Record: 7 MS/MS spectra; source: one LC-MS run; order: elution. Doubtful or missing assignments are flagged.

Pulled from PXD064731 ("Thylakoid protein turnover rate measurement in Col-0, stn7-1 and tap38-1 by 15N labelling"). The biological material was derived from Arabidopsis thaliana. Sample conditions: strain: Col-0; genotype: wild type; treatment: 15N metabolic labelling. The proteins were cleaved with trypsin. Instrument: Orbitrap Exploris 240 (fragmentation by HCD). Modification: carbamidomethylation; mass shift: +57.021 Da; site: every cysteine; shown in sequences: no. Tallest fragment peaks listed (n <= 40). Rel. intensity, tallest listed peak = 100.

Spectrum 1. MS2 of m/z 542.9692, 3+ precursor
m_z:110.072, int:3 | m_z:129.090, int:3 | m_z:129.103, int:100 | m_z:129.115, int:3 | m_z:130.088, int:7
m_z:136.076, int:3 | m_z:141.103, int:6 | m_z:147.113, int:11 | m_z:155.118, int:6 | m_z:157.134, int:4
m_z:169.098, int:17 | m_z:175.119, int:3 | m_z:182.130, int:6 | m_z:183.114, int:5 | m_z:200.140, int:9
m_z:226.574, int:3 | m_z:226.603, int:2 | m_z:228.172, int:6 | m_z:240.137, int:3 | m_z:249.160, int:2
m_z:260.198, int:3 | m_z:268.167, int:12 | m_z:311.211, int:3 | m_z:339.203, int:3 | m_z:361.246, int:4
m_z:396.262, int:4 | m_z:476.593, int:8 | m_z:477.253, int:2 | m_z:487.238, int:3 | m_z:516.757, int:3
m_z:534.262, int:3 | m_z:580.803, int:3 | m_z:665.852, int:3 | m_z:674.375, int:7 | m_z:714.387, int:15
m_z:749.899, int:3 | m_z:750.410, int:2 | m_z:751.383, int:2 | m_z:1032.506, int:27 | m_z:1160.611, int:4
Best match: KAPAVKPTCPTDTLK
Posterior probability: 0.99
Modifications: only the fixed ones | Theoretical neutral mass: 1625.8811 Da | Error: +2.9 ppm
Peak annotations:
m_z:110.072, int:3, ann:unassigned | m_z:129.090, int:3, ann:unassigned | m_z:129.103, int:100, ann:y1-H2O | m_z:129.115, int:3, ann:unassigned | m_z:130.088, int:7, ann:y1-NH3
m_z:136.076, int:3, ann:unassigned | m_z:141.103, int:6, ann:unassigned | m_z:147.113, int:11, ann:y1 | m_z:155.118, int:6, ann:unassigned | m_z:157.134, int:4, ann:unassigned
m_z:169.098, int:17, ann:unassigned | m_z:175.119, int:3, ann:unassigned | m_z:182.130, int:6, ann:b2-H2O | m_z:183.114, int:5, ann:b2-NH3 | m_z:200.140, int:9, ann:b2
m_z:226.574, int:3, ann:unassigned | m_z:226.603, int:2, ann:unassigned | m_z:228.172, int:6, ann:unassigned | m_z:240.137, int:3, ann:internal APA | m_z:249.160, int:2, ann:unassigned
m_z:260.198, int:3, ann:y2 | m_z:268.167, int:12, ann:internal PAV | m_z:311.211, int:3, ann:unassigned | m_z:339.203, int:3, ann:internal APAV | m_z:361.246, int:4, ann:y3
m_z:396.262, int:4, ann:internal PAVK | m_z:476.593, int:8, ann:y13³⁺ | m_z:477.253, int:2, ann:unassigned | m_z:487.238, int:3, ann:internal KPTC | m_z:516.757, int:3, ann:y9²⁺
m_z:534.262, int:3, ann:unassigned | m_z:580.803, int:3, ann:y10²⁺ | m_z:665.852, int:3, ann:y12²⁺ | m_z:674.375, int:7, ann:y6 | m_z:714.387, int:15, ann:y13²⁺
m_z:749.899, int:3, ann:y14²⁺ | m_z:750.410, int:2, ann:unassigned | m_z:751.383, int:2, ann:unassigned | m_z:1032.506, int:27, ann:y9 | m_z:1160.611, int:4, ann:y10

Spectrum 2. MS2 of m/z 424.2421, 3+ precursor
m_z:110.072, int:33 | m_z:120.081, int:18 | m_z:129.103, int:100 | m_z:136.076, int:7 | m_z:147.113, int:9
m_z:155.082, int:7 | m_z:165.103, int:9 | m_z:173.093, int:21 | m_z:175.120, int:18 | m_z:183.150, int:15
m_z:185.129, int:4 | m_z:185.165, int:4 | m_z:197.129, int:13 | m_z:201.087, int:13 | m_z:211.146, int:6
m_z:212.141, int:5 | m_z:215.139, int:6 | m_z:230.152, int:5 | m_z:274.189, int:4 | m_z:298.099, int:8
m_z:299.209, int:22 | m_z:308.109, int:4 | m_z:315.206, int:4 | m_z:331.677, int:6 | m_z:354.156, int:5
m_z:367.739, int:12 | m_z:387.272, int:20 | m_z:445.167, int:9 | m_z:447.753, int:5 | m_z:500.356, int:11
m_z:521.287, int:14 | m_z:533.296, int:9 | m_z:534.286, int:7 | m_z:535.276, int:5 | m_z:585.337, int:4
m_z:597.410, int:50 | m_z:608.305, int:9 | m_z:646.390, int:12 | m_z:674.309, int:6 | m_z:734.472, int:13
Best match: TKFCHPILVR
Posterior probability: 0.99
Modifications: only the fixed ones | Theoretical neutral mass: 1269.7016 Da | Error: +2.3 ppm
Peak annotations:
m_z:110.072, int:33, ann:Imm-H | m_z:120.081, int:18, ann:Imm-F | m_z:129.103, int:100, ann:unassigned | m_z:136.076, int:7, ann:unassigned | m_z:147.113, int:9, ann:unassigned
m_z:155.082, int:7, ann:unassigned | m_z:165.103, int:9, ann:unassigned | m_z:173.093, int:21, ann:unassigned | m_z:175.120, int:18, ann:y1 | m_z:183.150, int:15, ann:internal PI-CO
m_z:185.129, int:4, ann:unassigned | m_z:185.165, int:4, ann:unassigned | m_z:197.129, int:13, ann:unassigned | m_z:201.087, int:13, ann:unassigned | m_z:211.146, int:6, ann:internal PI
m_z:212.141, int:5, ann:b2-H2O | m_z:215.139, int:6, ann:unassigned | m_z:230.152, int:5, ann:b2 | m_z:274.189, int:4, ann:y2 | m_z:298.099, int:8, ann:internal CH
m_z:299.209, int:22, ann:y5²⁺ | m_z:308.109, int:4, ann:internal FC | m_z:315.206, int:4, ann:unassigned | m_z:331.677, int:6, ann:unassigned | m_z:354.156, int:5, ann:unassigned
m_z:367.739, int:12, ann:y6²⁺ | m_z:387.272, int:20, ann:y3 | m_z:445.167, int:9, ann:internal FCH | m_z:447.753, int:5, ann:y7²⁺ | m_z:500.356, int:11, ann:y4
m_z:521.287, int:14, ann:y8²⁺ | m_z:533.296, int:9, ann:unassigned | m_z:534.286, int:7, ann:unassigned | m_z:535.276, int:5, ann:unassigned | m_z:585.337, int:4, ann:y9²⁺
m_z:597.410, int:50, ann:y5 | m_z:608.305, int:9, ann:unassigned | m_z:646.390, int:12, ann:unassigned | m_z:674.309, int:6, ann:b5 | m_z:734.472, int:13, ann:y6

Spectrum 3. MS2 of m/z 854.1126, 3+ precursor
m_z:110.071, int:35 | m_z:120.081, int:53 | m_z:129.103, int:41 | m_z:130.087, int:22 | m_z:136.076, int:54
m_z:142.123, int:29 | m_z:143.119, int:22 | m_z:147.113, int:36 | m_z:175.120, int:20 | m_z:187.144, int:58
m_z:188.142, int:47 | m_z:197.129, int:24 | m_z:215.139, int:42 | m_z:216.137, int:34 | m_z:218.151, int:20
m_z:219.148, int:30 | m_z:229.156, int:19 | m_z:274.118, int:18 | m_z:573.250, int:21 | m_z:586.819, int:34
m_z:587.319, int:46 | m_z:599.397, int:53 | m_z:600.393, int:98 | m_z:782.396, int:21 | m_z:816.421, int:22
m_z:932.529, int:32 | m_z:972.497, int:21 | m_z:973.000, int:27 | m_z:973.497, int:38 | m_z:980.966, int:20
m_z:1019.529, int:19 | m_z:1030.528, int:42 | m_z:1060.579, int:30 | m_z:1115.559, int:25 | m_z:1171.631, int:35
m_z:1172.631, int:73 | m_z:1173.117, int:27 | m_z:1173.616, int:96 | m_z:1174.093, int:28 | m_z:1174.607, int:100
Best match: no reliable match

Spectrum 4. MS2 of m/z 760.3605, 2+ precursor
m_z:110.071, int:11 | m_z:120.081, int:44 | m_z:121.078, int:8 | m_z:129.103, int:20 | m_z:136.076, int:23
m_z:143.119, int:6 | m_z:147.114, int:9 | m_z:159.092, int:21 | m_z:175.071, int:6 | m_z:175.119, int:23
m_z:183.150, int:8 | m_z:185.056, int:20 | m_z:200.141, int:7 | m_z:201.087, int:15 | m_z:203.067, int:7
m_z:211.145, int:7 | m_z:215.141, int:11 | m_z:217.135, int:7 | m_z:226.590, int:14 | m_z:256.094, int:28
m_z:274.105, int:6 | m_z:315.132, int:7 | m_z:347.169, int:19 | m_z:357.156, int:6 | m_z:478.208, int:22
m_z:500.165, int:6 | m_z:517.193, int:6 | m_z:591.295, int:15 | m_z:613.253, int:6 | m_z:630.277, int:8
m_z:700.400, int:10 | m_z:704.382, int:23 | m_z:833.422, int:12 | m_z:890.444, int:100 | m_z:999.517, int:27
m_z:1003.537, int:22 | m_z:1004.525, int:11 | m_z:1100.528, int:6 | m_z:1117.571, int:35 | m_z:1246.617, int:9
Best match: DSAENLGELLMGDR
Posterior probability: 0.99
Modifications: none | Theoretical neutral mass: 1518.6984 Da | Error: +5.3 ppm
Peak annotations:
m_z:110.071, int:11, ann:unassigned | m_z:120.081, int:44, ann:unassigned | m_z:121.078, int:8, ann:unassigned | m_z:129.103, int:20, ann:unassigned | m_z:136.076, int:23, ann:unassigned
m_z:143.119, int:6, ann:unassigned | m_z:147.114, int:9, ann:unassigned | m_z:159.092, int:21, ann:unassigned | m_z:175.071, int:6, ann:a2 | m_z:175.119, int:23, ann:y1
m_z:183.150, int:8, ann:unassigned | m_z:185.056, int:20, ann:b2-H2O | m_z:200.141, int:7, ann:unassigned | m_z:201.087, int:15, ann:internal AE | m_z:203.067, int:7, ann:b2
m_z:211.145, int:7, ann:unassigned | m_z:215.141, int:11, ann:unassigned | m_z:217.135, int:7, ann:unassigned | m_z:226.590, int:14, ann:unassigned | m_z:256.094, int:28, ann:b3-H2O
m_z:274.105, int:6, ann:b3 | m_z:315.132, int:7, ann:internal AEN | m_z:347.169, int:19, ann:y3 | m_z:357.156, int:6, ann:unassigned | m_z:478.208, int:22, ann:y4
m_z:500.165, int:6, ann:b5-NH3 | m_z:517.193, int:6, ann:b5 | m_z:591.295, int:15, ann:y5 | m_z:613.253, int:6, ann:b6-NH3 | m_z:630.277, int:8, ann:b6
m_z:700.400, int:10, ann:unassigned | m_z:704.382, int:23, ann:y6 | m_z:833.422, int:12, ann:y7 | m_z:890.444, int:100, ann:y8 | m_z:999.517, int:27, ann:unassigned
m_z:1003.537, int:22, ann:y9 | m_z:1004.525, int:11, ann:unassigned | m_z:1100.528, int:6, ann:unassigned | m_z:1117.571, int:35, ann:y10 | m_z:1246.617, int:9, ann:y11

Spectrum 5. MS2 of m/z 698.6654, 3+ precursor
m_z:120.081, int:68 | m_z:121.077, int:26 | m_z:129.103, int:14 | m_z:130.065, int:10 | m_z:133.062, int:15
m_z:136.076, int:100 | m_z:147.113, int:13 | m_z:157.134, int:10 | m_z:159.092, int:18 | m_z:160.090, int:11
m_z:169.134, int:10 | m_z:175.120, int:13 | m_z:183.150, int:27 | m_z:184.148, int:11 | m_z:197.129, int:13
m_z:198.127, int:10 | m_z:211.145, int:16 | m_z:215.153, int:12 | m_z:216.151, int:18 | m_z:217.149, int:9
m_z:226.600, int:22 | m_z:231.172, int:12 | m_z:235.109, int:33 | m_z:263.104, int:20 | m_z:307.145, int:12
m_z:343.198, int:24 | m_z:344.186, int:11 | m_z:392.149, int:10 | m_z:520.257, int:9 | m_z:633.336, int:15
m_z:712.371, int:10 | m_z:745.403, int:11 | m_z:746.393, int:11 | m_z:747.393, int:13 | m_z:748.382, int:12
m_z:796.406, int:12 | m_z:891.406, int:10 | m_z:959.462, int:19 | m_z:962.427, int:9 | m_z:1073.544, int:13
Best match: LGADDYGQAMLYYLNVCK
Posterior probability: 0.90
Modifications: only the fixed ones | Theoretical neutral mass: 2092.9598 Da | Error: +7.0 ppm
Peak annotations:
m_z:120.081, int:68, ann:unassigned | m_z:121.077, int:26, ann:unassigned | m_z:129.103, int:14, ann:y1-H2O | m_z:130.065, int:10, ann:unassigned | m_z:133.062, int:15, ann:unassigned
m_z:136.076, int:100, ann:Imm-Y | m_z:147.113, int:13, ann:y1 | m_z:157.134, int:10, ann:unassigned | m_z:159.092, int:18, ann:unassigned | m_z:160.090, int:11, ann:unassigned
m_z:169.134, int:10, ann:unassigned | m_z:175.120, int:13, ann:unassigned | m_z:183.150, int:27, ann:unassigned | m_z:184.148, int:11, ann:unassigned | m_z:197.129, int:13, ann:unassigned
m_z:198.127, int:10, ann:unassigned | m_z:211.145, int:16, ann:unassigned | m_z:215.153, int:12, ann:unassigned | m_z:216.151, int:18, ann:unassigned | m_z:217.149, int:9, ann:unassigned
m_z:226.600, int:22, ann:unassigned | m_z:231.172, int:12, ann:unassigned | m_z:235.109, int:33, ann:unassigned | m_z:263.104, int:20, ann:unassigned | m_z:307.145, int:12, ann:y2
m_z:343.198, int:24, ann:unassigned | m_z:344.186, int:11, ann:unassigned | m_z:392.149, int:10, ann:unassigned | m_z:520.257, int:9, ann:y4 | m_z:633.336, int:15, ann:y5
m_z:712.371, int:10, ann:unassigned | m_z:745.403, int:11, ann:unassigned | m_z:746.393, int:11, ann:unassigned | m_z:747.393, int:13, ann:unassigned | m_z:748.382, int:12, ann:unassigned
m_z:796.406, int:12, ann:y6 | m_z:891.406, int:10, ann:unassigned | m_z:959.462, int:19, ann:y7 | m_z:962.427, int:9, ann:y16²⁺ | m_z:1073.544, int:13, ann:unassigned

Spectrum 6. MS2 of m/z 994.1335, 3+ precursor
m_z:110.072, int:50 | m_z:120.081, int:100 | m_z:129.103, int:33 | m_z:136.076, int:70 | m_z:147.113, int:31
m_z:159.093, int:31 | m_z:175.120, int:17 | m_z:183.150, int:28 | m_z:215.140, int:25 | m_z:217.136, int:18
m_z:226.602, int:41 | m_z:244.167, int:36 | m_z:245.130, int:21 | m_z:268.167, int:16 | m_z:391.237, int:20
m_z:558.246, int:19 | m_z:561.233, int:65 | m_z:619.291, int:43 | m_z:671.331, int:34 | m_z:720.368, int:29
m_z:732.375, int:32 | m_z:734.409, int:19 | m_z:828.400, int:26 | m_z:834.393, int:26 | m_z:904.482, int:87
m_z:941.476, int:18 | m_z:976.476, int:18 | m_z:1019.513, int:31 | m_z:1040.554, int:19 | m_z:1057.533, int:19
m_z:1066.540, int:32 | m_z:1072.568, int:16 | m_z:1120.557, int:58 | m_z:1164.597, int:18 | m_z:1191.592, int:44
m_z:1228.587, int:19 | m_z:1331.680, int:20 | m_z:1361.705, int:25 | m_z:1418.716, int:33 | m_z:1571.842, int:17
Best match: unassigned

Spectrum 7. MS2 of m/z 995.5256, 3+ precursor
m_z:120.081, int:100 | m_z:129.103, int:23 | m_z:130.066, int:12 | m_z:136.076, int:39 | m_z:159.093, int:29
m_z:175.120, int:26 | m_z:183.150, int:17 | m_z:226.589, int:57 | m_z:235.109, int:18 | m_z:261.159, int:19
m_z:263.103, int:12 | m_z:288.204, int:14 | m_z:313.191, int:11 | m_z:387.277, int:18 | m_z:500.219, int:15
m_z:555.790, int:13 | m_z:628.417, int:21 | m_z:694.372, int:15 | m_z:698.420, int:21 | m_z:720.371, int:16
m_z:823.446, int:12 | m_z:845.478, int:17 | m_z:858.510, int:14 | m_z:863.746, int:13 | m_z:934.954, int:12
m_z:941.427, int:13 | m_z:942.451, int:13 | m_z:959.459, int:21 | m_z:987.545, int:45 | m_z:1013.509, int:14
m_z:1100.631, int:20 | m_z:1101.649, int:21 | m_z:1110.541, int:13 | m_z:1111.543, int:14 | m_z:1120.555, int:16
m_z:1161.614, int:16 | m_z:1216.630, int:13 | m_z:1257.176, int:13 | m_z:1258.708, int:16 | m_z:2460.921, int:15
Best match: IFAENPTWPVIEVTESAIEETAAVVLR
Posterior probability: 0.90
Modifications: none | Theoretical neutral mass: 2983.5543 Da | Error: +0.2 ppm
Peak annotations:
m_z:120.081, int:100, ann:Imm-F | m_z:129.103, int:23, ann:unassigned | m_z:130.066, int:12, ann:unassigned | m_z:136.076, int:39, ann:unassigned | m_z:159.093, int:29, ann:Imm-W
m_z:175.120, int:26, ann:y1 | m_z:183.150, int:17, ann:unassigned | m_z:226.589, int:57, ann:unassigned | m_z:235.109, int:18, ann:unassigned | m_z:261.159, int:19, ann:b2
m_z:263.103, int:12, ann:unassigned | m_z:288.204, int:14, ann:y2 | m_z:313.191, int:11, ann:unassigned | m_z:387.277, int:18, ann:y3 | m_z:500.219, int:15, ann:unassigned
m_z:555.790, int:13, ann:unassigned | m_z:628.417, int:21, ann:y6 | m_z:694.372, int:15, ann:y13²⁺ | m_z:698.420, int:21, ann:unassigned | m_z:720.371, int:16, ann:unassigned
m_z:823.446, int:12, ann:unassigned | m_z:845.478, int:17, ann:unassigned | m_z:858.510, int:14, ann:y8 | m_z:863.746, int:13, ann:unassigned | m_z:934.954, int:12, ann:unassigned
m_z:941.427, int:13, ann:unassigned | m_z:942.451, int:13, ann:b8-NH3 | m_z:959.459, int:21, ann:b8 | m_z:987.545, int:45, ann:y9 | m_z:1013.509, int:14, ann:unassigned
m_z:1100.631, int:20, ann:y10 | m_z:1101.649, int:21, ann:unassigned | m_z:1110.541, int:13, ann:unassigned | m_z:1111.543, int:14, ann:unassigned | m_z:1120.555, int:16, ann:unassigned
m_z:1161.614, int:16, ann:unassigned | m_z:1216.630, int:13, ann:unassigned | m_z:1257.176, int:13, ann:unassigned | m_z:1258.708, int:16, ann:y12 | m_z:2460.921, int:15, ann:unassigned